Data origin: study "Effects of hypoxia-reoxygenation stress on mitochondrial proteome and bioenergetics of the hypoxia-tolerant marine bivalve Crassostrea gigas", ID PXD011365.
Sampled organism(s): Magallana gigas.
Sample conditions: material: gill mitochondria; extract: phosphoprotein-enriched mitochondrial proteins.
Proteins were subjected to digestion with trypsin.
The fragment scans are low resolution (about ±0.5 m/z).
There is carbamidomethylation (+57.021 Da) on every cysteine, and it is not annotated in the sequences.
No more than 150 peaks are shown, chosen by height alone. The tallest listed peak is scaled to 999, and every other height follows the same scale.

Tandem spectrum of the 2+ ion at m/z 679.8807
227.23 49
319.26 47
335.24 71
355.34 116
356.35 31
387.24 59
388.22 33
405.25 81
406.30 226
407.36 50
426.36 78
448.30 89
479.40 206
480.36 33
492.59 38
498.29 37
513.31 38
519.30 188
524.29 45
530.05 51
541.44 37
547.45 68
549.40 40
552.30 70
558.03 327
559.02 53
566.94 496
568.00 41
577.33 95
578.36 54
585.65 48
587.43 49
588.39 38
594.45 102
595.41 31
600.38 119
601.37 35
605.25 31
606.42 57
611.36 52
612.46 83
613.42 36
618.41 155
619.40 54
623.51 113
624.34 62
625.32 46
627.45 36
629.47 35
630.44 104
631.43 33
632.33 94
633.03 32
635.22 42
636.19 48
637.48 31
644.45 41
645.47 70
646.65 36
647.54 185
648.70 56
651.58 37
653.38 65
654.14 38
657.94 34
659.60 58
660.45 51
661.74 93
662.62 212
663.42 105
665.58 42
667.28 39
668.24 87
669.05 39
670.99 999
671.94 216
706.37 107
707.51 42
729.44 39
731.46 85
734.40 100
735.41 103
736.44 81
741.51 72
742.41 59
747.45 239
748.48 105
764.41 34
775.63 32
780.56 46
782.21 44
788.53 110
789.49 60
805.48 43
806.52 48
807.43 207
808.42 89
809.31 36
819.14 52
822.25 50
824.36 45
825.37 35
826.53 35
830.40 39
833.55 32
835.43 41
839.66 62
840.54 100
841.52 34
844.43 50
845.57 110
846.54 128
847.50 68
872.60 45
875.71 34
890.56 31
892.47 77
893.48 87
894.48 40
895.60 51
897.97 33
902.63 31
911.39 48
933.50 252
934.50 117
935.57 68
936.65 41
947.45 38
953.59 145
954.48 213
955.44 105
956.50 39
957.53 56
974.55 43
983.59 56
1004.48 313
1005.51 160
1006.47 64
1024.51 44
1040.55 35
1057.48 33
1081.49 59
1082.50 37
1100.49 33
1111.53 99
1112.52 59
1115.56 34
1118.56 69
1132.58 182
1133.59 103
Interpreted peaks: 319.26 y3 +DGK, 406.30 y4 +S, 519.30 y5 +L, 618.41 y6 +V, 747.45 y7 +E, 846.54 y8 +V, 933.50 y9 +S, 1004.48 y10 +A, 1132.58 y11 +Q, 566.94 y11(2+), 623.51 y12(2+) +L, 227.23 b2 +IL, 355.34 b3 +Q, 426.36 b4 +A, 513.31 b5 +S, 612.46 b6 +V, 741.51 b7 +E, 840.54 b8 +V, 953.59 b9 +L, 1040.55 b10 +S, 600.38 y6-18, 729.44 y7-18, 1115.56 y11-17, 558.03 y11-18(2+), 594.45 b6-18, 670.99 precursor-18(2+), 356.35 b3 M+1, 407.36 y4 M+1, 613.42 b6 M+1, 619.40 y6 M+1, 748.48 y7 M+1, 841.52 b8 M+1, 847.50 y8 M+1, 934.50 y9 M+1, 1005.51 y10 M+1, 1133.59 y11 M+1
Best hit: ILQASVEVLSDGK
Confidence: 99%
Mods: none; Molecular formula: C59H103N15O21; Calculated mass: 1357.7453 Da; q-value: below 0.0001; Neutral mass: 1357.747 Da; Stretches of unproven order: D11-K13